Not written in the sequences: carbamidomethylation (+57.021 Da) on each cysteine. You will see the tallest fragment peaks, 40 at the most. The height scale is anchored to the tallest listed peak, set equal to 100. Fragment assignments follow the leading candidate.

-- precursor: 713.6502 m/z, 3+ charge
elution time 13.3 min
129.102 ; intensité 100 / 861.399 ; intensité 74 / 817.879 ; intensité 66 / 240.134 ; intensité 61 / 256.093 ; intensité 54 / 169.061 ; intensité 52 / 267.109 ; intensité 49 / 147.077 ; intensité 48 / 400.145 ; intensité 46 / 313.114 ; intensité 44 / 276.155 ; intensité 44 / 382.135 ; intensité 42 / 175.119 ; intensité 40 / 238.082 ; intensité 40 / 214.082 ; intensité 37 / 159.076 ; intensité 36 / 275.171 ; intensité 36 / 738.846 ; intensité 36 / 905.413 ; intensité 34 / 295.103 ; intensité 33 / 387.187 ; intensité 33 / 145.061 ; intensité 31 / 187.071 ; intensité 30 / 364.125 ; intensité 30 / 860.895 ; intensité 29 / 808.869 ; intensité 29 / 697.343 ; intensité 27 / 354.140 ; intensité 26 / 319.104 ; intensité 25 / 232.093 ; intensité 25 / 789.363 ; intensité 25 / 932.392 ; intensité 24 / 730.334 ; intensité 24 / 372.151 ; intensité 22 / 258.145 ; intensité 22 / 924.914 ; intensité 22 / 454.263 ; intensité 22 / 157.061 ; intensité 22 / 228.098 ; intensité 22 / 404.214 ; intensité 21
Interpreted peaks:
* 861.40 = y15^2+
* 817.88 = y14^2+
* 256.09 = b3-18
* 169.06 = b2-18
* 147.08 = y1
* 400.15 = b5-18
* 313.11 = b4-18
* 214.08 = SGS-18 internal
* 159.08 = a2
* 275.17 = y2
* 738.85 = y12^2+
* 905.41 = y7
* 387.19 = y3-17
* 145.06 = GS internal
* 187.07 = b2
* 808.87 = y14-18^2+
* 232.09 = SGS internal
* 789.36 = y13^2+
* 730.33 = y12-17^2+
* 258.15 = y2-17
* 924.91 = y17-17^2+
* 404.21 = y3
Candidates, best first:
1. EGSGSSGTGEQKEDQ[Deamidated]KEEKQ (70%)
2. EGSGSSGTGEQ[Deamidated]KEDQKEEKQ (10%)
3. EGSGSSGTGEQKEDQKEEKQ[Deamidated] (5%)
The doubt is over which residue is modified.
Protein's organism: Homo sapiens

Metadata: The sample under study is from Homo sapiens. The sample: clinical group: histologically normal; time: adult; material: heart; extract: SDS-PAGE gel protein fractionation; method: gel fractionation, LTQ Orbitrap Elite; fraction: 10. Fragmentation: HCD.